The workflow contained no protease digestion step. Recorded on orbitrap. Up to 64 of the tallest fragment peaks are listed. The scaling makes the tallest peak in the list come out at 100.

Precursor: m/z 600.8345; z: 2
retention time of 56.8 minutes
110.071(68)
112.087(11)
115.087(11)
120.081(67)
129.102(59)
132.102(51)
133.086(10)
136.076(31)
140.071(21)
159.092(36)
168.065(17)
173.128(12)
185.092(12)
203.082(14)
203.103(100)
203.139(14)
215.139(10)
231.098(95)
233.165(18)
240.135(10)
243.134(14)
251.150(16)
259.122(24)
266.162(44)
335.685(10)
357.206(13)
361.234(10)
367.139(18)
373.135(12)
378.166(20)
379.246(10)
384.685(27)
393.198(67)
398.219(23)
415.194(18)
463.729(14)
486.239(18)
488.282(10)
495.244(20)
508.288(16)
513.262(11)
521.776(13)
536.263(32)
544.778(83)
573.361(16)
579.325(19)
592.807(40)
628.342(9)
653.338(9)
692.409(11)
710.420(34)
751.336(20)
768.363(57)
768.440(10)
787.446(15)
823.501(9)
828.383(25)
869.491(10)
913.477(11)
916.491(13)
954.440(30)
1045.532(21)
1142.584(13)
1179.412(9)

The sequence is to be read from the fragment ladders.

For precursor m/z 600.8345 and charge 2+: neutral mass 1199.654 Da.

For the y series, read from the C-terminus and start from water plus a proton (19.018):
y1 132.102: +113.084 = L/I
y2 203.139: +71.037 = A
y ion 573.361: +370.222 = an unread stretch
y ion 710.420: +137.059 = H
y ion 823.501: +113.081 = L/I
From the last y ion up to MH+: 377.16 = an unread stretch

We read the b series from the N-terminus, starting from a proton (1.007):
b2 231.098: +230.091 = a gap that fits E + T, or M + V (order open)
b3 378.166: +147.068 = F
b ion 869.491: +491.325 = an unread stretch
Remainder from the last b ion to MH+ minus water: 313.16 = an unread stretch

Across the two ladders, b 869.491 to the complement of y 573.361: 241.18 = a gap that fits K + L/I (order open)
Across the two ladders, b 869.491 to the complement of y 203.139: 129.04 = E

Together the steps give [230.091 Da]FLH[241.18 Da]EAL, with each open stretch written as its mass. Mass does not tell L from I, so L stands for either.

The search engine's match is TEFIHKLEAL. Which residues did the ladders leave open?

The gap of 230.091 is TE, calculated 230.090.
The gap of 241.18 is KL, calculated 241.179.
Peptide mass: 1199.655 Da (calculated).

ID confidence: 99%
Matched peaks:
a2+ 203.103
b2+ 231.098
H immonium 110.071
F immonium 120.081
y1+ 132.102
y6+ 710.420
int(FIH) 398.219
b3+ 378.166
int(HKLE) 508.288
y5+ 573.361
y2+ 203.139
y6-H2O+ 692.409
int(IHK) 379.246
b7+ 869.491
y7+ 823.501
Probably mixed in: REEVRDWVL, 2+, precursor 601.32. Ions: b3+ 415.194, y6+ 787.446, y7+ 916.491, y8+ 1045.532